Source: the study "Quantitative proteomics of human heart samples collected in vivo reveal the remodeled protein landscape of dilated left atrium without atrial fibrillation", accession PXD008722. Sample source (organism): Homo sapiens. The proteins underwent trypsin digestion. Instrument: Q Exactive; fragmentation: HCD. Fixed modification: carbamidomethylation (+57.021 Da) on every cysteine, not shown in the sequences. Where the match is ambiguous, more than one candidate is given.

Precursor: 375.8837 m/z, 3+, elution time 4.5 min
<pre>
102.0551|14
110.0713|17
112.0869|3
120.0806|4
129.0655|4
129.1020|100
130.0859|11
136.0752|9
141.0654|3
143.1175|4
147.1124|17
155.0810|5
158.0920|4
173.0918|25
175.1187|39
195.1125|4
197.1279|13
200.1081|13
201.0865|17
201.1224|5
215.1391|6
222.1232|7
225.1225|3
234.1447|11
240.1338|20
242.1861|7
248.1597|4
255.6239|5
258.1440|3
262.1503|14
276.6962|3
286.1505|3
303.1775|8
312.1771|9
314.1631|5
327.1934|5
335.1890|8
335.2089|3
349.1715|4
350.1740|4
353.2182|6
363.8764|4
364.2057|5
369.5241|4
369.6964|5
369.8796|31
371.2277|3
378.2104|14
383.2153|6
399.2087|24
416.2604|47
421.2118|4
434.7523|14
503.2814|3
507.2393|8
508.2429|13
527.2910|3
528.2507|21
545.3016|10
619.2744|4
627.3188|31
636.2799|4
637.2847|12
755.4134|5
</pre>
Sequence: EKLKVEHSR (99%)
Protein: Ryanodine receptor 2 (RYR2, Q92736)
Protein positions: 830-838
Observed mass: 1124.629 Da
Order taken from the database: E1-K2
Assigned peaks:
<pre>
102.0551|14 a1
110.0713|17 Imm-H
112.0869|3 Imm-R-17
120.0806|4 ?
129.0655|4 ?
129.1020|100 ?
130.0859|11 ?
136.0752|9 ?
141.0654|3 ?
143.1175|4 ?
147.1124|17 ?
155.0810|5 ?
158.0920|4 y1-17
173.0918|25 ?
175.1187|39 y1
195.1125|4 ?
197.1279|13 ?
200.1081|13 y3^2
201.0865|17 ?
201.1224|5 ?
215.1391|6 ?
222.1232|7 ?
225.1225|3 ?
234.1447|11 ?
240.1338|20 b2-18
242.1861|7 ?
248.1597|4 ?
255.6239|5 y4-18^2
258.1440|3 b2
262.1503|14 y2
276.6962|3 ?
286.1505|3 ?
303.1775|8 ?
312.1771|9 ?
314.1631|5 y5^2
327.1934|5 ?
335.1890|8 ?
335.2089|3 ?
349.1715|4 ?
350.1740|4 ?
353.2182|6 b3-18
363.8764|4 ?
364.2057|5 ?
369.5241|4 ?
369.6964|5 y6-17^2
369.8796|31 p-18^3
371.2277|3 b3
378.2104|14 y6^2
383.2153|6 ?
399.2087|24 y3
416.2604|47 ?
421.2118|4 ?
434.7523|14 y7^2
503.2814|3 ?
507.2393|8 ?
508.2429|13 ?
527.2910|3 ?
528.2507|21 y4
545.3016|10 ?
619.2744|4 ?
627.3188|31 y5
636.2799|4 ?
637.2847|12 ?
755.4134|5 y6
</pre>